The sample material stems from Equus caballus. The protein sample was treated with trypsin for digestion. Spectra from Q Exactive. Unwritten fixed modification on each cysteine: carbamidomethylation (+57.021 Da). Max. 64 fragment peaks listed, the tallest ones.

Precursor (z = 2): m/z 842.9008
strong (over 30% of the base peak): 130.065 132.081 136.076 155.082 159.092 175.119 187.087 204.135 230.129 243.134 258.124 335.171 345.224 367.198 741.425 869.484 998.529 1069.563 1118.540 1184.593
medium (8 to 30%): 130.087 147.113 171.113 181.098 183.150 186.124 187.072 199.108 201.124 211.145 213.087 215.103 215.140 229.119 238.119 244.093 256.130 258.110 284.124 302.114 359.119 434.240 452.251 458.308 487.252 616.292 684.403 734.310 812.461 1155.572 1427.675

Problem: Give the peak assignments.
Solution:
* 175.119 = y(1)+ +R
* 345.224 = y(3)+ +GL
* 458.308 = y(4)+ +L
* 684.403 = y(6)+ +PE
* 741.425 = y(7)+ +G
* 812.461 = y(8)+ +A
* 869.484 = y(9)+ +G
* 998.529 = y(10)+ +E
* 1069.563 = y(11)+ +A
* 1184.593 = y(12)+ +D
* 1427.675 = y(14)+ +DQ
* 258.124 = b(2)+ +AW
* 230.129 = a(2)+
* 155.082 = GP internal
* 171.113 = LG internal
* 187.072 = DA internal
* 215.140 = EL-CO internal
* 243.134 = EL internal
* 244.093 = DQ internal
* 258.110 = AEG internal
* 284.124 = GPE internal
* 302.114 = WD internal
* 359.119 = DQD internal
* 159.092 = imm W

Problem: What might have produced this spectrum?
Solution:
1) AWDQDAEGAGPELGLR: 99%